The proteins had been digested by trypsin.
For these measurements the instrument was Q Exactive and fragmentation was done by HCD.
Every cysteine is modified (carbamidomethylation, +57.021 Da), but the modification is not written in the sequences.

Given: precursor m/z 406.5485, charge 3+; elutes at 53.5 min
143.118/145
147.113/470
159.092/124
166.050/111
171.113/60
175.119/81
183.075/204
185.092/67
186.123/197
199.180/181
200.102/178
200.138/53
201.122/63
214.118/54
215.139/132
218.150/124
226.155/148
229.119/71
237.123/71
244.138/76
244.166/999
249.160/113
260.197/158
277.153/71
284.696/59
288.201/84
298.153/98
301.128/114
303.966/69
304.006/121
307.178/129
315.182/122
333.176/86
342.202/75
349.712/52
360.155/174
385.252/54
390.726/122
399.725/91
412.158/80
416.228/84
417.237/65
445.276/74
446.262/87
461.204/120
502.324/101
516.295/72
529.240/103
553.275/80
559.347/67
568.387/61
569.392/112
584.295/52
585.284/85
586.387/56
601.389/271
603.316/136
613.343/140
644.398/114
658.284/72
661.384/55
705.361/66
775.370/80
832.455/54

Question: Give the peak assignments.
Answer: 244.166: y2 | 147.113: y1 | 183.075: b2-NH3 | 200.102: b2 | 360.155: internal PFD | 226.155: y2-H2O | 603.316: y5 | 159.092: W immonium | 461.204: internal TPFD | 416.228: internal WKT | 832.455: y7

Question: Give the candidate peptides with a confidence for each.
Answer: AQWKTPFDPK
Confidence: near certain, 99%

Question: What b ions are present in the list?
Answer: b2.

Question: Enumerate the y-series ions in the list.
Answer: y1, y2, y5 and y7.